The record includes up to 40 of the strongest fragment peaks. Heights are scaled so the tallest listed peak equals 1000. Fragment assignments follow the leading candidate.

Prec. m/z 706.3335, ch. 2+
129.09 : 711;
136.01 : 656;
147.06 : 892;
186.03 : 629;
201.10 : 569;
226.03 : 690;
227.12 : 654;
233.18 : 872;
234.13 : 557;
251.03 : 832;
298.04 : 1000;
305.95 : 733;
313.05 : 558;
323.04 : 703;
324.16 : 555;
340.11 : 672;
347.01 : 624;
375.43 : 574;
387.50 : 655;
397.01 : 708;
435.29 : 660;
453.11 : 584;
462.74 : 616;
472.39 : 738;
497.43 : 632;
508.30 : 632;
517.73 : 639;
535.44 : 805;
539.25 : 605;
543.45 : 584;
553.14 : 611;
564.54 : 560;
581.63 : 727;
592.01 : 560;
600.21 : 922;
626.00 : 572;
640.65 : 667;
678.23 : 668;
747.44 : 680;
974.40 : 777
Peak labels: y1-H2O at 129.09; y1 at 147.06; b3 at 340.11; y3 at 347.01; y6 at 678.23; y7-H3PO4 at 747.44; y10-H3PO4 at 974.40
Best hit: NPQAGVS[Phospho]PFSSLK, probability 0.95
Calculated mass: 1410.6544 Da; Mass error: -1.4 ppm; Protein: B-cell CLL/lymphoma 9-like protein (Bcl9l, Q67FY2); Protein positions: 96-108

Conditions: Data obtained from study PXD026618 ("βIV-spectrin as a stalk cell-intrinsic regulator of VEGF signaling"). Derived from Mus musculus. Instrument = Orbitrap Fusion Lumos. Fragment m/z values are accurate only to about 0.5.